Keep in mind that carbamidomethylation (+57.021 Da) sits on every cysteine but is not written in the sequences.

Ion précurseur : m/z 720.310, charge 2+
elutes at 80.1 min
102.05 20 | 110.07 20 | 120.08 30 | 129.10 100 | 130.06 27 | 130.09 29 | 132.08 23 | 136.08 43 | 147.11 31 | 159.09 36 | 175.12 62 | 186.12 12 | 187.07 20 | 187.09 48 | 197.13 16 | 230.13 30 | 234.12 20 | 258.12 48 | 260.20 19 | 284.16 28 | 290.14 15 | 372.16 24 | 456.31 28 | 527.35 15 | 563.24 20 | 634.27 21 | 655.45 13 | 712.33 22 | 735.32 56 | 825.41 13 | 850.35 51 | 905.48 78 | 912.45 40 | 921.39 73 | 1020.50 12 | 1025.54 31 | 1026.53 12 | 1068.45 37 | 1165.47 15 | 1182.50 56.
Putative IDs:
1) AWNFADTAGSEDR (confidence 0.99)
Formula: C61H86N18O23 | Theoretical neutral mass: 1438.6113 Da | Matched intensity: 47% | Residues whose order the peaks leave open: A1-W2, G9-E11
Fragment ions: {"imm(E)": 102.05, "imm(F)": 120.08, "imm(W)": 159.09, "y1": 175.12, "internal AD": 187.07, "a2": 230.13, "b2": 258.12, "y2": 290.14, "b3": 372.16, "y5": 563.24, "y6": 634.27, "y7": 735.32, "y8": 850.35, "y9": 921.39, "y10": 1068.45, "y11-NH3": 1165.47, "y11": 1182.50}

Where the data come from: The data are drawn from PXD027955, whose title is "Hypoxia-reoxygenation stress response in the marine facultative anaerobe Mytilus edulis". Sample: Mytilus edulis. The sample: material: digestive gland mitochondria; extract: phosphoprotein enrichment; treatment: hypoxia-reoxygenation (10 min anoxia, 15 min reoxygenation). Digestion protease: trypsin. Recorded on Q Exactive.